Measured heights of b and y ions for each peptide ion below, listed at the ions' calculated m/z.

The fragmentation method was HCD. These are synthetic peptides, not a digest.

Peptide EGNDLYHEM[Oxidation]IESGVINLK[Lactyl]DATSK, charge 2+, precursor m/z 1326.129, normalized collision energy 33
147.113 19 y1
187.071 4 b2
234.145 52 y2
301.114 3 b3
335.193 63 y3
406.230 88 y4
416.141 22 b4
521.257 100 y5
529.225 14 b5
674.280 11 b11 2+
692.289 13 b6
717.796 2 b12 2+
721.373 75 y6
746.306 6 b13 2+
795.841 6 b14 2+
829.348 62 b7
834.457 34 y7
948.500 76 y8
958.390 67 b8
965.946 3 b17 2+
980.488 18 y17 2+
1061.584 38 y9
1062.020 6 y18 2+
1105.426 30 b9
1160.652 5 y10
1217.674 23 y11
1218.510 16 b10
1304.706 33 y12
1347.552 16 b11
1433.748 26 y13
1434.584 4 b12
1491.606 10 b13
1546.832 17 y14
1590.674 19 b14
1693.868 6 y15
1703.758 10 b15
1817.801 3 b16
1822.910 5 y16
1930.885 4 b17

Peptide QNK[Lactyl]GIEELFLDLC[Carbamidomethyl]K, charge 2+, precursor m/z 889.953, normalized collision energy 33
147.113 100 y1
243.109 60 b2
443.225 80 b3
535.254 8 y4
742.373 9 b6
984.500 15 b8
1131.568 10 b9
1166.576 11 y9
1336.682 50 y11

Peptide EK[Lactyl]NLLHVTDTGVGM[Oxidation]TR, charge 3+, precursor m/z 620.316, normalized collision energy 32
165.587 1 b2 2+
175.119 74 y1
212.105 3 y3 2+
240.615 1 y4 2+
276.167 12 y2
290.150 12 y5 2+
318.660 4 y6 2+
330.166 20 b2
369.184 12 y7 2+
404.222 15 b6 2+
423.202 6 y3
444.209 6 b3
453.756 1 b7 2+
480.223 100 y4
504.280 5 b8 2+
579.292 43 y5
595.285 20 y11 2+
612.317 8 b10 2+
636.313 39 y6
651.827 9 y12 2+
670.377 4 b5
708.369 6 y13 2+
737.361 29 y7
765.391 26 y14 2+
807.436 5 b6
852.388 22 y8
865.449 10 y15 2+
906.504 1 b7
953.436 44 y9
1007.552 1 b8
1052.504 21 y10
1122.579 1 b9
1189.563 6 y11
1223.627 1 b10
1280.648 1 b11
1302.647 2 y12

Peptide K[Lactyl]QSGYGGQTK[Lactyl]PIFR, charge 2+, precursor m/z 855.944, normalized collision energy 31
175.119 50 y1
322.187 22 y2
329.182 86 b2
416.214 33 b3
435.271 1 y3
473.235 7 b4
481.277 1 y7 2+
490.228 1 b9 2+
532.324 100 y4
538.298 1 y9 2+
590.286 1 b10 2+
619.830 2 y10 2+
636.299 9 b5
648.341 2 y11 2+
693.320 3 b6
732.440 20 y5
755.886 2 y13 2+
833.488 19 y6
878.400 3 b8
961.547 3 y7
1018.568 17 y8
1075.589 77 y9
1179.564 1 b10
1238.653 21 y10
1295.674 47 y11
1382.706 80 y12
1510.765 9 y13
1536.769 1 b13

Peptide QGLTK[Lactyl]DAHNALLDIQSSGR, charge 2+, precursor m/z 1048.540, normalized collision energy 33
175.119 21 y1
186.087 10 b2
232.140 9 y2
299.171 17 b3
319.172 10 y3
406.204 25 y4
534.263 29 y5
647.347 100 y6
691.363 8 y13 2+
748.876 11 y14 2+
762.374 74 y7
875.458 44 y8
899.458 13 y16 2+
923.458 16 b8
956.000 8 y17 2+
984.511 30 y18 2+
988.542 38 y9
1059.579 42 y10
1173.622 69 y11
1310.681 50 y12
1381.718 34 y13
1496.745 36 y14